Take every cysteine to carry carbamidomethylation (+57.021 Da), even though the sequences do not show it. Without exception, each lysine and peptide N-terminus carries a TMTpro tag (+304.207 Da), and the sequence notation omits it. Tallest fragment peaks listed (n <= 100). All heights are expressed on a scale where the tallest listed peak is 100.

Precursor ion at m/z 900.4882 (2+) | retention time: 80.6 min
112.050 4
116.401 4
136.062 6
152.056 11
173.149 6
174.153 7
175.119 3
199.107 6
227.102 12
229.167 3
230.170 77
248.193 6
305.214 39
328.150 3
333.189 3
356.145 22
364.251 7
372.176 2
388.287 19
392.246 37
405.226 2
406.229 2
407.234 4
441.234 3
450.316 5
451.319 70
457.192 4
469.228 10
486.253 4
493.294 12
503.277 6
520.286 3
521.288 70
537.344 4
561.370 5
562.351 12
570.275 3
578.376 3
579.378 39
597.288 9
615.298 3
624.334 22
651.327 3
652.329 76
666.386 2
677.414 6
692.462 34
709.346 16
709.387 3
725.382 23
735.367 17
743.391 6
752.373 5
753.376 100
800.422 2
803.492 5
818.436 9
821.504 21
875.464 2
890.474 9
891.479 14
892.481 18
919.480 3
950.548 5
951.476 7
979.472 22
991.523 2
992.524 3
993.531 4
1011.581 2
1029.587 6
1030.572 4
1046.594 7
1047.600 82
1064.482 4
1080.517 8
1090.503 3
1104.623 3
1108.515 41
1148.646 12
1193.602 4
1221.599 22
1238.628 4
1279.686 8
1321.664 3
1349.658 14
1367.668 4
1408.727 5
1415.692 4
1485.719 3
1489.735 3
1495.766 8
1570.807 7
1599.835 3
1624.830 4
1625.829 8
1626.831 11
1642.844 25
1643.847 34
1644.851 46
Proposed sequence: SEMTPEELQK
Confidence: almost certain, 99%
PTMs: only the fixed ones
Error: -0.7 ppm
Cleavages seen: 9 of 9
Annotation: b4 at 753.376; y6 at 1047.600; b3 at 652.329; y1 at 451.319; b2 at 521.288; b7 at 1108.515; tag ion at 305.214; y2 at 579.378; b1 at 392.246; y3 at 692.462; a4 at 725.382; int PEE at 356.145; b6 at 979.472; b8 at 1221.599; a3 at 624.334; y4 at 821.504; b4-18 at 735.367; precursor-18^2 at 891.479; b9 at 1349.658; a2 at 493.294; y7 at 1148.646; y2-17 at 562.351; int PE at 227.102; int PEEL at 469.228; int PEELQ at 597.288; a7 at 1080.517; y8 at 1279.686; a1 at 364.251; a6 at 951.476; b2-18 at 503.277; int TP at 199.107; y6-18 at 1029.587; y5 at 950.548; y2-18 at 561.370; y4-18 at 803.492; y9 at 1408.727; y6-17 at 1030.572; int TPEE at 457.192; a8 at 1193.602; b7-18 at 1090.503; int TPE at 328.150; a9 at 1321.664; int EEL at 372.176

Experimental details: Material from Homo sapiens was analysed. The peptides come from proteins digested with trypsin. Spectra were recorded on Orbitrap Exploris 480 using HCD fragmentation.